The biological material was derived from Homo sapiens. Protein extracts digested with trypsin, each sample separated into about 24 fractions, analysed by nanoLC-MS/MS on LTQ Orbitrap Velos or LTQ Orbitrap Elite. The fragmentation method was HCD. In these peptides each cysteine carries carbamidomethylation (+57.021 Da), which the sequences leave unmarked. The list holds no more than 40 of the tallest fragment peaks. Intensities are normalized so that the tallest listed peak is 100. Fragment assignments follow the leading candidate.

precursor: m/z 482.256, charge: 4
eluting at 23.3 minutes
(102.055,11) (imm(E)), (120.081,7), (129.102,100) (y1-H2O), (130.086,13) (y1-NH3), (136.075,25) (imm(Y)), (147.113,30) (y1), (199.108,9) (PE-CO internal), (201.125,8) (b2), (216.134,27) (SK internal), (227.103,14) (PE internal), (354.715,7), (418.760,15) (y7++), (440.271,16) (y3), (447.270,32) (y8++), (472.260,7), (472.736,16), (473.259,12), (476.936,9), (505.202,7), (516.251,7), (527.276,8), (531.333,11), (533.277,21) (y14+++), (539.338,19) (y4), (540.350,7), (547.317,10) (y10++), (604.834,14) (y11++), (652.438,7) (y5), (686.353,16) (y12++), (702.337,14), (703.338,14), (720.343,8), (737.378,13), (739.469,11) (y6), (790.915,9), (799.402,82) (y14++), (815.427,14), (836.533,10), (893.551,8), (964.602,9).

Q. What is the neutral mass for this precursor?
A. Evaluating 4 × (m/z − 1.00728) gives 1924.995 Da.

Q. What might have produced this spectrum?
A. ISKPEYDEAGPSIVHRK
Probability correct: 99%

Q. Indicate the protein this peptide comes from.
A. Actin, gamma-enteric smooth muscle (ACTG2, P63267), residues 358 to 374.

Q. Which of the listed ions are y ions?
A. y1, y3, y4, y5, y6, y7, y8, y10, y11, y12 and y14.

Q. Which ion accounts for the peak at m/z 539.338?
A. m/z 539.338 is y4: the last 4 residues (VHRK), charge 1+.

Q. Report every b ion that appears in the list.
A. b2.